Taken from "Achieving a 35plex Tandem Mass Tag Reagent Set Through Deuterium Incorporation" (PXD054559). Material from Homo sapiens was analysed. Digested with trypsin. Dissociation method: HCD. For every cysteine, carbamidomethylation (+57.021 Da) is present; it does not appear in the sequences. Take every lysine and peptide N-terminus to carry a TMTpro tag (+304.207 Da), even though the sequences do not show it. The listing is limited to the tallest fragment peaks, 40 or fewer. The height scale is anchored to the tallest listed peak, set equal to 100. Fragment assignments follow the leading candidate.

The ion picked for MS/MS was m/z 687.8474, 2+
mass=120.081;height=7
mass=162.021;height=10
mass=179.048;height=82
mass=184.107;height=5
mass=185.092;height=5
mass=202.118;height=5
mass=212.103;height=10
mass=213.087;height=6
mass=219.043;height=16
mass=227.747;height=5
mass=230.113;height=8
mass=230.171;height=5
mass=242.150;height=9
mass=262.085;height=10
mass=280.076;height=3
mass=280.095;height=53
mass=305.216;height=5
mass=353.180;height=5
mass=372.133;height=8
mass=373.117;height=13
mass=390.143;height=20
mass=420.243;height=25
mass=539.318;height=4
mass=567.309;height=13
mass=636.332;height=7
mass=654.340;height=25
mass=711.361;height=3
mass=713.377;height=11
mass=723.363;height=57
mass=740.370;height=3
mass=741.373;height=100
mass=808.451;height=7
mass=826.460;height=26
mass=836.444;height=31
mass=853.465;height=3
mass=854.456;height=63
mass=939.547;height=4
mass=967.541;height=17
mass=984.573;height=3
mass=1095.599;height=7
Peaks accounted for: 179.048: y1, 280.095: y2, 420.243: b1, 567.309: b2, 654.340: b3, 741.373: b4, 854.456: b5, 967.541: b6, 1095.599: b7, 262.085: y2-H2O, 390.143: y3-H2O, 636.332: b3-H2O, 723.363: b4-H2O, 836.444: b5-H2O, 539.318: a2, 713.377: a4, 826.460: a5, 939.547: a6, 202.118: internal QT-CO, 212.103: internal QT-H2O, 230.113: internal QT, 242.150: internal IQ, 120.081: immonium F, 305.216: intact tag
Possible peptides:
#1 DFSSIIQTC (0.99)
Modifications: only the fixed ones
Elemental formula: C53[13C]7H96N12[15N]2O20S
Calculated mass: 1373.6822 Da
Precursor mass error: -1.4 ppm
Intensity explained: 86%
From protein: Syntaxin-12 (STX12, Q86Y82)
Protein positions: 21-29
Taxon: Homo sapiens
Observed mass: 1373.680 Da
Specificity: one end was not made by the enzyme
Order not shown by the fragments: none